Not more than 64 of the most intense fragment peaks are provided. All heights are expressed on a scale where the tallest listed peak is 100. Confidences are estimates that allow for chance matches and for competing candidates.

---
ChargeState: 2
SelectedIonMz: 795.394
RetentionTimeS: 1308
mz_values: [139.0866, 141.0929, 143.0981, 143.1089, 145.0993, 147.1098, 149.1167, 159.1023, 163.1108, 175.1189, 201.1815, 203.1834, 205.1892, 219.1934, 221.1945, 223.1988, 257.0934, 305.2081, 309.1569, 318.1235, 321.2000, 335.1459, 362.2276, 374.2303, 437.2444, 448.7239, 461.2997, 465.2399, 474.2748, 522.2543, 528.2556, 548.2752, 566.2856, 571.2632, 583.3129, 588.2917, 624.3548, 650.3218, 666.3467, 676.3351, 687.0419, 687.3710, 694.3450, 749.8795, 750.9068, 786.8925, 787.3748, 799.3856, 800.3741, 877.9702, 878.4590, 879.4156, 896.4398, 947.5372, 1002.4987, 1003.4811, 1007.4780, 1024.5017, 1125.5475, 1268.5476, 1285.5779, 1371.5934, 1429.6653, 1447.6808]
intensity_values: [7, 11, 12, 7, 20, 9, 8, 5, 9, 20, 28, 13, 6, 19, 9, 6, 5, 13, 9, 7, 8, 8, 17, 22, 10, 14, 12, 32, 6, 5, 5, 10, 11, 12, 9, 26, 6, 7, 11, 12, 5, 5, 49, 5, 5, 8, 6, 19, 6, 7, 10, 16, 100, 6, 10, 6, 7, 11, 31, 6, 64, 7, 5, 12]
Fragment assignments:
175.1189,y1
335.1459,y2
588.2917,y5
799.3856,y7
896.4398,y8
448.7239,y8^2+
1024.5017,y9
1125.5475,y10
465.2399,b1
566.2856,b2
694.3450,b3
1002.4987,b6
318.1235,y2-17
571.2632,y5-17
879.4156,y8-17
1007.4780,y9-17
548.2752,b2-18
676.3351,b3-18
437.2444,a1
666.3467,a3
309.1569,internal-PPN
Proposed peptide: [iTRAQ8plex]-C[Carbamidomethyl]TQPPNPGVC[Carbamidomethyl]R
Confidence: firm
Modified residues: an iTRAQ 8-plex tag on the N-terminus, carbamidomethylation on C1 and carbamidomethylation on C10
Formula: C58[13C]7H108N21[15N]O20S2
Calculated monoisotopic mass: 1588.7757 Da
Bonds covered: 7 of 10
From protein: Uncharacterized protein (C7M84_022469, A0A423U6G7)
Position in protein: 324-334
Order taken from the database: P5-N6, P7-V9

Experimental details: In terms of species, the sample is from Penaeus vannamei. Sample conditions: material: hepatopancreas; treatment: white spot syndrome virus infection; time: 12 h post infection. The proteins had been digested by trypsin. The experiment used Q Exactive HF as its mass spectrometer.